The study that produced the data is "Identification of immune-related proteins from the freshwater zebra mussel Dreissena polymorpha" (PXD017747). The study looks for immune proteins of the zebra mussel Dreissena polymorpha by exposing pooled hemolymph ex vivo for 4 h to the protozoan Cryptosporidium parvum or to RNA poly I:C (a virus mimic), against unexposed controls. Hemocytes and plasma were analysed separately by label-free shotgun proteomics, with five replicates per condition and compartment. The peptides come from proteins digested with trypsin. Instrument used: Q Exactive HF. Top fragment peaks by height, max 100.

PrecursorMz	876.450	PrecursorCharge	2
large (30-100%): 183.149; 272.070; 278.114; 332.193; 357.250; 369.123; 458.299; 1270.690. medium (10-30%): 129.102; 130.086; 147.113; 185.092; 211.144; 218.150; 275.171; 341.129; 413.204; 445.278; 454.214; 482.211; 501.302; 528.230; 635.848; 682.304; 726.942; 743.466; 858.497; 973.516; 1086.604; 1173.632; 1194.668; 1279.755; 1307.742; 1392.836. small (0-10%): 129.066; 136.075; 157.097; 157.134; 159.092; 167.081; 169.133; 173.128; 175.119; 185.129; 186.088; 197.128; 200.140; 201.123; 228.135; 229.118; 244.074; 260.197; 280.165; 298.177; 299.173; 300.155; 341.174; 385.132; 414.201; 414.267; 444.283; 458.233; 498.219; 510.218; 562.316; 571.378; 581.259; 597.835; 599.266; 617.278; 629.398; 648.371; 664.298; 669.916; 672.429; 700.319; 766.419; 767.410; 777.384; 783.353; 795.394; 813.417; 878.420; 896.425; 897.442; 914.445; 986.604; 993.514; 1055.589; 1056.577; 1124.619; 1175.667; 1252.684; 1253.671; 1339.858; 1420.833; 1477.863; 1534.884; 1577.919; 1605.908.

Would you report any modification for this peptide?
Yes. Modification list: cyclisation to pyroglutamate on the N-terminus and carbamidomethylation on C2.

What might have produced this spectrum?
* [Gln->pyro-Glu]-QC[Carbamidomethyl]PLPSIDDATITPIK | 99%

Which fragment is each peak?
147.113,y1
260.197,y2
357.250,y3
458.299,y4
571.378,y5
672.429,y6
743.466,y7
858.497,y8
973.516,y9
1086.604,y10
1173.632,y11
1270.690,y12
635.848,y12++
272.070,b2
369.123,b3
482.211,b4
129.102,y1-H2O
130.086,y1-NH3
1252.684,y12-H2O
1253.671,y12-NH3
244.074,a2
341.129,a3
454.214,a4
280.165,internal-LPS-H2O
298.177,internal-LPS
413.204,internal-PSID
528.230,internal-PSIDD
599.266,internal-PSIDDA
Further peaks fit a co-eluting peptide: ALDNPVRPFLAILGGAK (2+), giving b2 185.129, y2 218.150, y3 275.171, b3 300.155, y4 332.193, b4 414.201, y5 445.278, y7 629.398, b7 766.419, y10 986.604, b11 1194.668, b12 1307.742, b13 1420.833, b15 1534.884, b16 1605.908